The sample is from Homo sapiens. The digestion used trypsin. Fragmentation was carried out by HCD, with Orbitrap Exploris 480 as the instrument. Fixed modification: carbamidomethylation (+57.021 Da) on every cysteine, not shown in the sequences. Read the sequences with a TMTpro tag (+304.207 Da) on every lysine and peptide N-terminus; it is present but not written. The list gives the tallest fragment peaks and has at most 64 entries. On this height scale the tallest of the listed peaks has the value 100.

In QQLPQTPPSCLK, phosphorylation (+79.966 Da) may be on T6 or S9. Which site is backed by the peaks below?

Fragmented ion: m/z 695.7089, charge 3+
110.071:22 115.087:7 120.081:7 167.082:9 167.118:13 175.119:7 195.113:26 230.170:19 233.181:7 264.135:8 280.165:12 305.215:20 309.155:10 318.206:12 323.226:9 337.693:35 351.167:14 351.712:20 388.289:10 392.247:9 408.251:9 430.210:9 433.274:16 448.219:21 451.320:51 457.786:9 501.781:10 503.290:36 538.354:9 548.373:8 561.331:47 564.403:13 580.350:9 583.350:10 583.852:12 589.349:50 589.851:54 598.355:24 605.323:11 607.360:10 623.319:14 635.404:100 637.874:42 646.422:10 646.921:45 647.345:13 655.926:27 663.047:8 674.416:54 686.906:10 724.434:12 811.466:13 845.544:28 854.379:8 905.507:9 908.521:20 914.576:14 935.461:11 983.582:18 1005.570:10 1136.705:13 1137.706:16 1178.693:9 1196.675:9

y(6)++ at 503.290, y(4) at 811.466 and y(5) at 908.521 can be matched with the modification on T6, but not with it on S9. T6 carries the modification: QQLPQT[Phospho]PPSCLK.

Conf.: very strong
Explained peaks:
305.215 → whole tag
433.274 → b(1)
451.320 → y(1)
503.290 → y(6)++
561.331 → b(2)
564.403 → y(2)
646.422 → a(3)
663.047 → prec-H3PO4+++
674.416 → b(3)
724.434 → y(3)
811.466 → y(4)
908.521 → y(5)
1005.570 → y(6)